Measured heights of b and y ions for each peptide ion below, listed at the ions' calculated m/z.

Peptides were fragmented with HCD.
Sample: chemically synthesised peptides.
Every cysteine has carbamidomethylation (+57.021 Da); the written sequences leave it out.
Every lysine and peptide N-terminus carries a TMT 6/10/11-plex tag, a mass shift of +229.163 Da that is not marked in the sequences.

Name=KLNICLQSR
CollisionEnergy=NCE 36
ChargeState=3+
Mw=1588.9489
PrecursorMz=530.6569
m/z | rel_int % | ion
175.119 | 45 | y1
262.151 | 8 | y2
294.218 | 35 | b1^2
350.760 | 22 | b2^2
390.210 | 8 | y3
407.781 | 86 | b3^2
464.323 | 45 | b4^2
503.294 | 18 | y4
544.339 | 100 | b5^2
600.881 | 44 | b6^2
663.324 | 41 | y5
664.910 | 41 | b7^2
708.426 | 29 | b8^2
776.408 | 24 | y6
814.555 | 6 | b3
890.451 | 29 | y7
927.639 | 4 | b4
1003.535 | 29 | y8
1087.670 | 4 | b5
1200.754 | 4 | b6
END

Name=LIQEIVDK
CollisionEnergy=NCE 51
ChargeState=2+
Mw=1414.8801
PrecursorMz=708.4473
m/z | rel_int % | ion
343.254 | 100 | b1
376.276 | 36 | y1
456.338 | 35 | b2
491.303 | 9 | y2
584.397 | 26 | b3
590.371 | 5 | y3
703.455 | 2 | y4
713.440 | 15 | b4
826.524 | 1 | b5
END

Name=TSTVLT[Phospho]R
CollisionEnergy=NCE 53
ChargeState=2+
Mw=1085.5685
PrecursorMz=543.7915
m/z | rel_int % | ion
175.119 | 83 | y1
331.218 | 34 | b1
418.250 | 54 | b2
519.298 | 100 | b3
618.366 | 18 | b4
END

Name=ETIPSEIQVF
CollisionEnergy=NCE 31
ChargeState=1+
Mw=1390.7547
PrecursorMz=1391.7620
m/z | rel_int % | ion
359.213 | 16 | b1
393.213 | 1 | y3
460.260 | 67 | b2
573.345 | 100 | b3
670.397 | 4 | b4
757.429 | 11 | b5
819.425 | 13 | y7
886.472 | 60 | b6
932.509 | 1 | y8
999.556 | 35 | b7
1127.615 | 49 | b8
1226.683 | 21 | b9
END

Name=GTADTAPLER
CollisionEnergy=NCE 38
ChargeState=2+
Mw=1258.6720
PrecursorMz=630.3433
m/z | rel_int % | ion
175.119 | 100 | y1
287.192 | 13 | b1
304.162 | 6 | y2
388.239 | 11 | b2
417.246 | 1 | y3
459.276 | 9 | b3
514.298 | 17 | y4
574.303 | 94 | b4
585.336 | 12 | y5
675.351 | 35 | b5
686.383 | 94 | y6
746.388 | 77 | b6
801.410 | 6 | y7
843.441 | 5 | b7
872.447 | 8 | y8
956.525 | 11 | b8
973.495 | 6 | y9
1085.568 | 14 | b9
END

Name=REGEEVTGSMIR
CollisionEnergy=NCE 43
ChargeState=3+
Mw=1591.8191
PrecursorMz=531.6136
m/z | rel_int % | ion
175.119 | 100 | y1
193.639 | 10 | b1^2
258.161 | 5 | b2^2
286.671 | 7 | b3^2
288.203 | 12 | y2
351.193 | 35 | b4^2
386.271 | 4 | b1
415.714 | 72 | b5^2
419.243 | 9 | y3
465.248 | 12 | b6^2
506.276 | 15 | y4
515.772 | 10 | b7^2
544.283 | 39 | b8^2
563.297 | 51 | y5
572.335 | 4 | b3
587.799 | 38 | b9^2
653.319 | 6 | b10^2
664.345 | 64 | y6
701.378 | 9 | b4
709.861 | 5 | b11^2
763.413 | 17 | y7
830.421 | 10 | b5
892.456 | 7 | y8
929.489 | 2 | b6
1078.520 | 3 | y10
1174.590 | 4 | b9
1207.562 | 2 | y11
END

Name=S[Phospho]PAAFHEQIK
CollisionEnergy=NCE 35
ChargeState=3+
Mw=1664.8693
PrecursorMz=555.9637
m/z | rel_int % | ion
376.276 | 100 | y1
397.169 | 47 | b1
442.264 | 47 | y5^2
460.715 | 33 | b6^2
489.360 | 77 | y2
515.798 | 15 | y6^2
525.236 | 32 | b7^2
551.316 | 4 | y7^2
565.258 | 18 | b3
589.266 | 17 | b8^2
617.418 | 70 | y3
635.361 | 21 | y9^2
636.296 | 33 | b4
746.461 | 66 | y4
783.364 | 50 | b5
883.520 | 10 | y5
920.423 | 2 | b6
1030.588 | 2 | y6
END

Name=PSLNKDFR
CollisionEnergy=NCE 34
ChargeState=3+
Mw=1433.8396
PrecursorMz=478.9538
m/z | rel_int % | ion
175.119 | 6 | y1
322.187 | 77 | y2
414.255 | 2 | b2
499.824 | 3 | b5^2
527.339 | 1 | b3
557.337 | 100 | b6^2
630.871 | 3 | b7^2
641.382 | 3 | b4
END

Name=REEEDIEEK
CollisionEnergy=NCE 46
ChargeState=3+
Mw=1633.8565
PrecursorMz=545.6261
m/z | rel_int % | ion
193.639 | 9 | b1^2
322.682 | 18 | b3^2
376.276 | 39 | y1
387.203 | 22 | b4^2
444.717 | 100 | b5^2
496.261 | 5 | y6^2
501.259 | 7 | b6^2
505.318 | 29 | y2
515.314 | 6 | b2
565.780 | 5 | b7^2
634.361 | 24 | y3
644.357 | 7 | b3
747.445 | 9 | y4
773.399 | 7 | b4
888.426 | 31 | b5
END

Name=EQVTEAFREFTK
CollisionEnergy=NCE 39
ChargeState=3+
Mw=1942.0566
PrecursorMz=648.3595
m/z | rel_int % | ion
359.213 | 57 | b1
376.276 | 56 | y1
455.271 | 8 | y5^2
477.323 | 68 | y2
487.271 | 52 | b2
528.806 | 7 | y6^2
564.324 | 100 | y7^2
586.340 | 44 | b3
595.822 | 34 | b8^2
624.392 | 59 | y3
628.845 | 7 | y8^2
660.343 | 12 | b9^2
679.369 | 20 | y9^2
687.387 | 32 | b4
728.904 | 17 | y10^2
733.878 | 6 | b10^2
753.434 | 53 | y4
784.401 | 15 | b11^2
792.933 | 40 | y11^2
816.430 | 66 | b5
887.467 | 43 | b6
1034.536 | 10 | b7
1357.731 | 2 | y9
END

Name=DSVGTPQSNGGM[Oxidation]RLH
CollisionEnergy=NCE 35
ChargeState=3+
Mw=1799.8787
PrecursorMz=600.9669
m/z | rel_int % | ion
156.077 | 30 | y1
269.161 | 2 | y2
315.163 | 1 | y5^2
343.674 | 4 | y6^2
345.197 | 9 | b1
400.695 | 3 | y7^2
425.262 | 2 | y3
432.229 | 13 | b2
444.211 | 5 | y8^2
508.241 | 2 | y9^2
531.298 | 22 | b3
556.767 | 20 | y10^2
572.297 | 1 | y4
588.319 | 51 | b4
629.319 | 4 | y5
686.340 | 14 | y6
689.367 | 100 | b5
766.870 | 4 | b13^2
800.383 | 10 | y7
823.412 | 27 | b14^2
887.415 | 19 | y8
914.478 | 4 | b7
1015.474 | 4 | y9
1112.527 | 3 | y10
END

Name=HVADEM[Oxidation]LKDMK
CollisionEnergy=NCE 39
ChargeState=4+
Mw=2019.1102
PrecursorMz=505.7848
m/z | rel_int % | ion
184.118 | 7 | b1^2
233.652 | 15 | b2^2
269.171 | 9 | b3^2
326.684 | 39 | b4^2
367.229 | 100 | b1
376.276 | 28 | y1
391.206 | 26 | b5^2
464.723 | 8 | b6^2
466.298 | 31 | b2
490.304 | 59 | y4^2
507.316 | 27 | y2
537.335 | 13 | b3
546.846 | 42 | y5^2
620.364 | 8 | y6^2
622.343 | 26 | y3
652.362 | 25 | b4
684.885 | 2 | y7^2
742.399 | 4 | y8^2
777.917 | 1 | y9^2
781.404 | 11 | b5
928.440 | 2 | b6
END